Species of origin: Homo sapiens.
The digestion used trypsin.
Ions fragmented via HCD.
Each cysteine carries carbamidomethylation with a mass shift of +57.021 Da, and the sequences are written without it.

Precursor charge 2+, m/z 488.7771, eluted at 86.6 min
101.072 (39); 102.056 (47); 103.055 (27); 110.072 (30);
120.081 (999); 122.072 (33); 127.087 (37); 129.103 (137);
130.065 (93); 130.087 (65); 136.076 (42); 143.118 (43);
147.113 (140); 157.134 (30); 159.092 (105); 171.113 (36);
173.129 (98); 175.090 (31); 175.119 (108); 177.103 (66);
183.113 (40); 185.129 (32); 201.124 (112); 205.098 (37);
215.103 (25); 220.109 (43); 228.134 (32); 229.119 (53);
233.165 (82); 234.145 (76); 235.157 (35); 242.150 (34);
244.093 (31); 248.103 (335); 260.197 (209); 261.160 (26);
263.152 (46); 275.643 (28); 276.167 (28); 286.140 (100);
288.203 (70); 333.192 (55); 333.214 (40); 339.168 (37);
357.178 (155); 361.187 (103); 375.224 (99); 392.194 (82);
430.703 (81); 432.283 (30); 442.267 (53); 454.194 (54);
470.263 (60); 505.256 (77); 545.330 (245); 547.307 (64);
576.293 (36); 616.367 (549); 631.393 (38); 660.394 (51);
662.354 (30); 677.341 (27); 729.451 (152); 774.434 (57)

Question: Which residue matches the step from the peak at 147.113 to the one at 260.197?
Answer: Spacing 113.084 -> leucine or isoleucine (L/I), residue mass 113.084.

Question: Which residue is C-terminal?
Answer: Lysine, i.e. K.

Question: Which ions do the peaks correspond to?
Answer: {"147.113": "y(1) +K", "260.197": "y(2) +L", "375.224": "y(3) +D", "545.330": "y(5) +GI", "616.367": "y(6) +A", "729.451": "y(7) +I", "248.103": "b(2) +(+43.01)-GF", "361.187": "b(3) +I", "129.103": "y(1)-H2O", "130.087": "y(1)-NH3", "220.109": "a(2)", "333.192": "a(3)", "143.118": "internal GI-CO", "157.134": "internal IA-CO", "171.113": "internal GI", "185.129": "internal IA", "233.165": "internal FI-CO", "242.150": "internal IAG", "261.160": "internal FI", "286.140": "internal GID", "120.081": "imm(F)"}

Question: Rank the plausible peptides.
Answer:
  (+43.01)-GFIAGIDLK [99%]
Likely interfering peptide: EVQDLAFLDVVSK [z=3] - b(2) 229.119, y(2) 234.145, y(3) 333.214, b(3) 357.178, y(4) 432.283, y(5) 547.307, y(6) 660.394